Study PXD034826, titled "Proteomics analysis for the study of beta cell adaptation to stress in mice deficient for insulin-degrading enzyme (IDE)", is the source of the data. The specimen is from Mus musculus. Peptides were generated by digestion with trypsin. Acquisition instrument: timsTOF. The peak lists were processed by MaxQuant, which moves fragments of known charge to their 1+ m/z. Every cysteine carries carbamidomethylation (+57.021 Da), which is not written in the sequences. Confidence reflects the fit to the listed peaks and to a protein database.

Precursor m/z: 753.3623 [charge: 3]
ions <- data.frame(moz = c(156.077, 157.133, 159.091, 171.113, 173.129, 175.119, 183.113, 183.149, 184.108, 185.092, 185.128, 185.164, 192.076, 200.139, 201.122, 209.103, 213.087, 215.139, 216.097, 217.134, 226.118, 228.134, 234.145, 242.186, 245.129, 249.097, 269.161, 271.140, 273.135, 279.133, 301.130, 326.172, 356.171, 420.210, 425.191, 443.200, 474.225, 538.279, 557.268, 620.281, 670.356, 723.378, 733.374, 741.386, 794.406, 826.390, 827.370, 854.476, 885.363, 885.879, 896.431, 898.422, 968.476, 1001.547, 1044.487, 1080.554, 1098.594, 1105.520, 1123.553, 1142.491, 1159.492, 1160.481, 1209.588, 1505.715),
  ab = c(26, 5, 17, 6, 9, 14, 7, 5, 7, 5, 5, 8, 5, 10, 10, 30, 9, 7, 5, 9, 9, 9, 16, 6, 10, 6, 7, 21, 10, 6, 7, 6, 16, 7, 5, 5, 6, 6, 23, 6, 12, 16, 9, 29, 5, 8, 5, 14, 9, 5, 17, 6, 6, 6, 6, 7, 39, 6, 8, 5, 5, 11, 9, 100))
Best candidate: AHFSISN(+0.98)SAEDPFIAIHADSK (0.65); or other (0.35)
Observed mass: 2257.065 Da
Peak annotations: 1098.594 [y10]; 209.103 [b2]; 741.386 [y7]; 557.268 [y5]; 356.171 [b3]; 234.145 [y2]; 723.378 [y7-18]; 854.476 [y8]; 670.356 [y6]; 1160.481 [b11]; 420.210 [y4]; 898.422 [b9-18]; 538.279 [b5-18]; 1001.547 [y9]; 279.133 [y5^2]; 425.191 [b4-18]; 827.370 [b8-18]; 443.200 [b4]; 1142.491 [b11-18]